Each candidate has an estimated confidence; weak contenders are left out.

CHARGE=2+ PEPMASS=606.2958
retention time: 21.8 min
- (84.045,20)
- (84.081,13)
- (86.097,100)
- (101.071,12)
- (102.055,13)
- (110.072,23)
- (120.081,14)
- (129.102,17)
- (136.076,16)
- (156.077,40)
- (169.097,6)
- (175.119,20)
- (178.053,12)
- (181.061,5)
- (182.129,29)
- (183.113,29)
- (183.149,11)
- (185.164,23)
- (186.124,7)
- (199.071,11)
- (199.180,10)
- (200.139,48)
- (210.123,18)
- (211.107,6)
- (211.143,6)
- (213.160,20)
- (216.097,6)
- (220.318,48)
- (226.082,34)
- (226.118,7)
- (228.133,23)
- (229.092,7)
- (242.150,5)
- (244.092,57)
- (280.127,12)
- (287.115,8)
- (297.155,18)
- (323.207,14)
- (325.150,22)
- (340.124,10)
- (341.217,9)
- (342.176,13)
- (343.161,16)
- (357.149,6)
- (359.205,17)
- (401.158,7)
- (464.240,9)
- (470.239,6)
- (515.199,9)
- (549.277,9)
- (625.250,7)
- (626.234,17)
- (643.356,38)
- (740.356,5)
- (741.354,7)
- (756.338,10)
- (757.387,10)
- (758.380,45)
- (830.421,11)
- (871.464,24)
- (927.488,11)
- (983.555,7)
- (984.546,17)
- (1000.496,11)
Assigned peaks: [(86.097, "L/I immonium"), (244.092, "b2"), (156.077, "y1"), (226.082, "b2-18"), (110.072, "H immonium"), (325.150, "b3-18"), (84.045, "E-18 immonium"), (626.234, "y5-17"), (343.161, "b3"), (102.055, "a1"), (101.071, "Q immonium"), (756.338, "y6"), (515.199, "y4"), (287.115, "y2"), (401.158, "y3"), (216.097, "a2"), (357.149, "QNN internal")]
Call: ENVLIQNNMH, secure, 99%
Chemical formula: C50H82N16O17S | Calculated mass: 1210.5765 Da | Precursor error: +0.5 ppm | Backbone bonds with an ion: 7 of 9 | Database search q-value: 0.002 | Source protein: Serine/threonine protein kinase VPS15, putative (PF3D7_0823000, Q8IB64) | Cleavage: one end was not made by the enzyme | Stretches of unproven order: E1-N2, I5-Q6

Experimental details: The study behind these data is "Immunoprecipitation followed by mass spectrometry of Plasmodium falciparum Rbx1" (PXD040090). Sample origin: Plasmodium falciparum 3D7. Sample conditions: treatment: Myc-Trap immunoprecipitation; extract: anti-Myc immunoprecipitate eluate. The digest was prepared with trypsin. Fragmentation: HCD; instrument: Q Exactive HF.